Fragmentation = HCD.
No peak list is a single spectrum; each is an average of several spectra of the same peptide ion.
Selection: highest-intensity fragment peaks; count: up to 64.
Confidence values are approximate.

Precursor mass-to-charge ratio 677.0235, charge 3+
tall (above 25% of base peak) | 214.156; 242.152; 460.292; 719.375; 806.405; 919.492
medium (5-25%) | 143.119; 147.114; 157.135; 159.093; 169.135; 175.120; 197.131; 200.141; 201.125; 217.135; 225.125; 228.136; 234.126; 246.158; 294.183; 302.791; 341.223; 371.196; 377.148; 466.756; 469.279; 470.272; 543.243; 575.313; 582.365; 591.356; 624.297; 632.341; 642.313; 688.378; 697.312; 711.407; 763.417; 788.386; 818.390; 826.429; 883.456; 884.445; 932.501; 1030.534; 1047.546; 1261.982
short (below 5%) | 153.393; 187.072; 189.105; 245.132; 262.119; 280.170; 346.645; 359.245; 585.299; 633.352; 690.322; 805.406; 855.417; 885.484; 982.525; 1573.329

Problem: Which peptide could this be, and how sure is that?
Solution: [Carbamidomethyl]-AIVQLEDGVQISSGDTLAR (99%)

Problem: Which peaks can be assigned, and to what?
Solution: 175.120 is y1, 200.141 is int VQ-CO, 201.125 is int IS, 214.156 is a2, 228.136 is int VQ, 242.152 is b2, 246.158 is y2, 341.223 is b3, 359.245 is y3, 371.196 is int QLE, 460.292 is y4, 469.279 is b4, 470.272 is int VQLE, 575.313 is y5, 582.365 is b5, 632.341 is y6, 633.352 is y6 isotope, 711.407 is b6, 719.375 is y7, 788.386 is y8-H2O, 806.405 is y8, 826.429 is b7, 883.456 is b8, 884.445 is b8 isotope, 919.492 is y9, 982.525 is b9, 1030.534 is y10-NH3, 1047.546 is y10

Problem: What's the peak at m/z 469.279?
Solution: m/z 469.279: b4, the first 4 residues (AIVQ), charge 1+.

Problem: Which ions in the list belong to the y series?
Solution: y1, y2, y3, y4, y5, y6, y7, y8, y9 and y10.